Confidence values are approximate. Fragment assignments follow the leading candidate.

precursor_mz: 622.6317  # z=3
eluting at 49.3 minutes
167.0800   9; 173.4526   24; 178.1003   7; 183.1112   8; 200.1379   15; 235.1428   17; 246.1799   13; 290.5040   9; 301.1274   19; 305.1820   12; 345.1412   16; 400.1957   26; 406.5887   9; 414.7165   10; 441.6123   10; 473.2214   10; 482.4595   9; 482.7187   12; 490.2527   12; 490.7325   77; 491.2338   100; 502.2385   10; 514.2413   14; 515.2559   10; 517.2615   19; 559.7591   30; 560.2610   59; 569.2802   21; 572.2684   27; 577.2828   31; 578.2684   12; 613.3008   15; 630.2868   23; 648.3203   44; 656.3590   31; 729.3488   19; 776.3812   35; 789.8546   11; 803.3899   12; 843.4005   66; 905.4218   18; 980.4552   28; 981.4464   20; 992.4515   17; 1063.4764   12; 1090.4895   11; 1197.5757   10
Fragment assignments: 246.18 (y2), 490.25 (y4), 577.28 (y5), 648.32 (y6), 776.38 (y7), 905.42 (y8), 992.45 (y9), 1063.48 (y10), 200.14 (b2), 656.36 (b6), 803.39 (b7), 1090.49 (b10), 473.22 (y4-17), 560.26 (y5-17), 183.11 (b2-17), 345.14 (int. SEQ)
ID: AKVEEVM[Oxidation]ASEQASDEVK
Probability correct: 99%
Molecular formula: C76H128N20O32S
Monoisotopic mass: 1864.8724 Da
Error: +0.5 ppm
Share of listed intensity explained: 34%
Bond coverage: 10 of 16
Protein match: Pyruvate:ferredoxin oxidoreductase (nifJ, A0A3E2VL12)
Protein positions: 899-915
Precursor neutral mass: 1864.873 Da
Residues whose order the peaks leave open: A1-K2, V3-V6, D14-E15, V16-K17

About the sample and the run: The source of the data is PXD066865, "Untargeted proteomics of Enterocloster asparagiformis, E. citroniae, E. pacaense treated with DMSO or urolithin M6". Sample details: material: cell lysate; treatment: vehicle (DMSO); time: 4 h. Proteolysis: trypsin. The instrument used was Orbitrap Fusion.